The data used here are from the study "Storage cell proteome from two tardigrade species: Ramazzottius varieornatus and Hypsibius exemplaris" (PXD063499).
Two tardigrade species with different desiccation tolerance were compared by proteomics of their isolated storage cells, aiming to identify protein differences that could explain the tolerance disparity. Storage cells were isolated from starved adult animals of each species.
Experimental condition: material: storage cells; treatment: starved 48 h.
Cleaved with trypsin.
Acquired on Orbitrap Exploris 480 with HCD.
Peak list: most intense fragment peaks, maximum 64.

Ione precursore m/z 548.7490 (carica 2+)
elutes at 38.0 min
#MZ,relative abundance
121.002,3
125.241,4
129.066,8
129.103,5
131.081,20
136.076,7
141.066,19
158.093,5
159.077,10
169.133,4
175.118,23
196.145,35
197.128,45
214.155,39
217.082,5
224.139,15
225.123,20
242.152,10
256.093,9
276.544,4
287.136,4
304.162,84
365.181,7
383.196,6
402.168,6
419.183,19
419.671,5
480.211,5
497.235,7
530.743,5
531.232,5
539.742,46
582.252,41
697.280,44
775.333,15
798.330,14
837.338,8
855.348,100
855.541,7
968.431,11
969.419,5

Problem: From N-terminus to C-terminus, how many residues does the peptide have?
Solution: Number of residues: 9.

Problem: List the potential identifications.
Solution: QLGTDYDER (99%)

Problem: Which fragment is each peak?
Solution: 131.081: internal GT-CO | 136.076: imm Y | 141.066: internal GT-H2O | 158.093: y1-NH3 | 159.077: internal GT | 175.118: y1 | 214.155: a2 | 217.082: internal TD | 224.139: b2-H2O | 225.123: b2-NH3 | 242.152: b2 | 287.136: y2-NH3 | 304.162: y2 | 383.196: b4-NH3 | 497.235: b5-H2O | 539.742: precursor-H2O^2+ | 582.252: y4 | 697.280: y5 | 775.333: b7-H2O | 798.330: y6 | 837.338: y7-H2O | 855.348: y7 | 968.431: y8

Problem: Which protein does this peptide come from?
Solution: Prohibitin (RvY_15538-1, A0A1D1VV90, Ramazzottius varieornatus), residues 124 to 132.